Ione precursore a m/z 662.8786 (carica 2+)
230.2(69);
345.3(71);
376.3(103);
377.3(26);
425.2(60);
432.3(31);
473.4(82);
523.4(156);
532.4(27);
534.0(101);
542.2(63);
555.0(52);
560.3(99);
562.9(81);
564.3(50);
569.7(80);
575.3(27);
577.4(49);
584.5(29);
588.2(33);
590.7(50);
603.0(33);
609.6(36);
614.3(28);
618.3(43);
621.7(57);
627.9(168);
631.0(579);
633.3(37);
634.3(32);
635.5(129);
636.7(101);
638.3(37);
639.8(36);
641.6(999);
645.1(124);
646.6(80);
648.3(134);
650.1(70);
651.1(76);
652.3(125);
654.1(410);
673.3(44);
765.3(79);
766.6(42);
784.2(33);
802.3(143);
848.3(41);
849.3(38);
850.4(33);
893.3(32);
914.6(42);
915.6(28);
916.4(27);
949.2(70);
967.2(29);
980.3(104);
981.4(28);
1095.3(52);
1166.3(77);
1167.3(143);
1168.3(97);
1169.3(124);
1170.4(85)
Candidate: [+229.1629]-DSQLEFK[+229.1629] [99%]
Elemental formula: C54[13C]8H99N11[15N]2O18
Monoisotopic mass: 1323.7440 Da
Bonds covered: 6 of 6
Protein's organism: Homo sapiens
Order taken from the database: none
Fragment annotation:
345.3 b1
376.3 y1
377.3 y1 M+1
432.3 b2
523.4 y2
532.4 a3
542.2 b3-H2O
560.3 b3
652.3 y3
654.1 p-H2O^2
673.3 b4
765.3 y4
784.2 b5-H2O
802.3 b5
980.3 y6
981.4 y6 M+1

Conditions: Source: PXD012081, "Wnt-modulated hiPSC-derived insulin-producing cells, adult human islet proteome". In terms of species, the sample is from Homo sapiens. Conditions of this sample: run type: fraction series; material: hiPSC-derived pancreatic endocrine cells and adult pancreatic islets (mixed in TMT pool); extract: basic pH reversed-phase peptide fraction. The proteins had been digested by trypsin. The instrument was Orbitrap Fusion, and the fragmentation method was CID. Fragments were measured at unit resolution, so match them within 0.5 m/z.